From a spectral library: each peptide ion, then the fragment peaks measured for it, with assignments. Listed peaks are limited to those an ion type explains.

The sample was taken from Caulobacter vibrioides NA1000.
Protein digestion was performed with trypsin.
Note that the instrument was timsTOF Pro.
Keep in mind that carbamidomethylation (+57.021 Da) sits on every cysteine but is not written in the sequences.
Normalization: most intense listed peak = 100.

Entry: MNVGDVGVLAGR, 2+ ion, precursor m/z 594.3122
843.466 ... 100% y9
572.350 ... 75% y6
671.415 ... 36% y7
246.086 ... 19% b2
1187.620 ... 18% precursor
416.261 ... 16% y4
942.525 ... 14% y10
517.201 ... 14% b5
345.157 ... 13% b3
515.326 ... 10% y5
786.445 ... 10% y8
471.767 ... 8% y10^2+
599.250 ... 8% b6-NH3
1056.591 ... 8% y11
303.173 ... 7% y3
528.791 ... 5% y11^2+
371.189 ... 4% internal-VGDV
317.157 ... 3% a3
How sure: 99%

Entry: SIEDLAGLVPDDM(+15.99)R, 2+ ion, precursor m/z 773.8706
649.260 ... 100% y5
918.438 ... 72% y8
585.262 ... 47% y5-CH4SO
799.417 ... 38% b8
898.473 ... 26% b9
925.475 ... 26% y9-CH4SO
629.316 ... 24% b6
861.406 ... 16% y7
611.305 ... 14% b6-H2O
748.320 ... 14% y6
558.283 ... 11% b5
445.188 ... 11% b4
540.269 ... 10% b5-H2O
242.148 ... 7% internal-LAG
1346.625 ... 7% y12
How sure: 99%